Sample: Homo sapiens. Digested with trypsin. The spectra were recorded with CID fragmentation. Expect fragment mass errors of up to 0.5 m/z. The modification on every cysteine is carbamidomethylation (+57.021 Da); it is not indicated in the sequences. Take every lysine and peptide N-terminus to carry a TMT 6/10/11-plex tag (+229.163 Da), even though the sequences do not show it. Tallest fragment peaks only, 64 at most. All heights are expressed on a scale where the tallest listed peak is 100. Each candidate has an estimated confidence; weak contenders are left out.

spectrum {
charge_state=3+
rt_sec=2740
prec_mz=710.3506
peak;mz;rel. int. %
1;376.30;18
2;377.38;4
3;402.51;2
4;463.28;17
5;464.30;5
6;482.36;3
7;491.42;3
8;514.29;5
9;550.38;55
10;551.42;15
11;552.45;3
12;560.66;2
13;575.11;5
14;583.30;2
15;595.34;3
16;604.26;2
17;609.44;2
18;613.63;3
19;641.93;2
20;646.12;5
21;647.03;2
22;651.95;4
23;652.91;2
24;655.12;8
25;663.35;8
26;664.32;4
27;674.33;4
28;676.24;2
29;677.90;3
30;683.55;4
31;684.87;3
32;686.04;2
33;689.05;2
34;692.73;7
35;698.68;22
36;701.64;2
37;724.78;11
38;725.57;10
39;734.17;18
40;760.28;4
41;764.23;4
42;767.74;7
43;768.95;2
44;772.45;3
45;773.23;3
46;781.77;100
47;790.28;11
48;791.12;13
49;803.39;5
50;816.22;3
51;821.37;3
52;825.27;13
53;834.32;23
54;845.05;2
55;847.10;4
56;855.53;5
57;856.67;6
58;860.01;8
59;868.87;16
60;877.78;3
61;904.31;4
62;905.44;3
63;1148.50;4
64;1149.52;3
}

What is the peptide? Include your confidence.
DWDNSGPFCGTISSK
Certainty: 99%

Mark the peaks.
- y1, 376.30
- y1 isotope, 377.38
- y2, 463.28
- y2 isotope, 464.30
- y7 2+, 491.42
- y3, 550.38
- y3 isotope, 551.42
- y10 2+, 641.93
- b9 2+, 655.12
- y4, 663.35
- y4 isotope, 664.32
- b11-H2O 2+, 724.78
- b11 2+ or y12-NH3 2+, 734.17
- b4, 760.28
- b12-H2O 2+ or b12-NH3 2+, 781.77
- b12 2+, 790.28
- b13 2+, 834.32
- b14-H2O 2+ or b14-NH3 2+, 868.87
- b6, 904.31
- b6 isotope, 905.44
- b8, 1148.50
- b8 isotope, 1149.52

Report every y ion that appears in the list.
y1, y2, y3, y4, y7 and y10.

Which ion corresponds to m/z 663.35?
m/z 663.35 is due to y4, that is, the last 4 residues (ISSK), charge 1+.

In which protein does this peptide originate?
Protein PALS2 (PALS2, Q9NZW5), residues 290 to 304.